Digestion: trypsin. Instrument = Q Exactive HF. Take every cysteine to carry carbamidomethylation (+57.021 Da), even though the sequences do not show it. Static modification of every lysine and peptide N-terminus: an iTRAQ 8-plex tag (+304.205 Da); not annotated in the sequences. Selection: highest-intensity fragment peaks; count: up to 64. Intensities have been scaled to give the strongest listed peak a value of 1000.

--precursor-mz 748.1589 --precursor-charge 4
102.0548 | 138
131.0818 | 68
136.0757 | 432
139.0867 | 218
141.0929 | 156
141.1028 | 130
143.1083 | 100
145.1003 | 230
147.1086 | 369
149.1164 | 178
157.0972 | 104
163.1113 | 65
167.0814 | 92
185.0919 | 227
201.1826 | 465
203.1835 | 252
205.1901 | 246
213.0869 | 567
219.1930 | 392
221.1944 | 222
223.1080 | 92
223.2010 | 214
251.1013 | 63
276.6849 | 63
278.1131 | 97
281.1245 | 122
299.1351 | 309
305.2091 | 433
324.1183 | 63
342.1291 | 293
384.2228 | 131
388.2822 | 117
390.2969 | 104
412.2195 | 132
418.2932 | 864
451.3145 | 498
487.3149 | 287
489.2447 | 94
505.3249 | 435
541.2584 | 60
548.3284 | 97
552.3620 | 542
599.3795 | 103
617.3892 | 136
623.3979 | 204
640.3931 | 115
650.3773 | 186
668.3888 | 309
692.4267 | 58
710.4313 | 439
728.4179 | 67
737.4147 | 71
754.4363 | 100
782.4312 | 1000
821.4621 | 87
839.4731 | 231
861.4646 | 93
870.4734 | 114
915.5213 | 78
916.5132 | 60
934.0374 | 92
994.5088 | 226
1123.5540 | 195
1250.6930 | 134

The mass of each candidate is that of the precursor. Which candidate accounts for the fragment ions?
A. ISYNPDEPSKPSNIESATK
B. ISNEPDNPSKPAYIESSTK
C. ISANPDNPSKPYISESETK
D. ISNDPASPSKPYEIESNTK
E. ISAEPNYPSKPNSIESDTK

The answer is A. Totals of matched b and y ions: 15 for A, 5 for B, 5 for C, 5 for D and 7 for E.

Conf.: confident, 99%
Fragment matches:
451.31	y1
552.36	y2
276.68	y2++
623.40	y3
710.43	y4
839.47	y5
1250.69	y9
934.04	y12++
418.29	b1
505.32	b2
668.39	b3
782.43	b4
994.51	b6
1123.55	b7
870.47	b10++
692.43	y4-H2O
821.46	y5-H2O
487.31	b2-H2O
650.38	b3-H2O
861.46	b5-H2O
390.30	a1
640.39	a3
754.44	a4
157.10	internal-PS-CO
167.08	internal-PS-H2O
185.09	internal-PS
213.09	internal-PD
223.11	internal-SY-CO
251.10	internal-SY
278.11	internal-YN
281.12	internal-PSN-H2O
299.14	internal-PSN
324.12	internal-PDE-H2O
342.13	internal-PDE
412.22	internal-PSNI
541.26	internal-PSNIE
599.38	internal-PSK-H2O
617.39	internal-PSK
915.52	internal-PSKPSN
102.05	imm. E
136.08	imm. Y
305.21	tag ion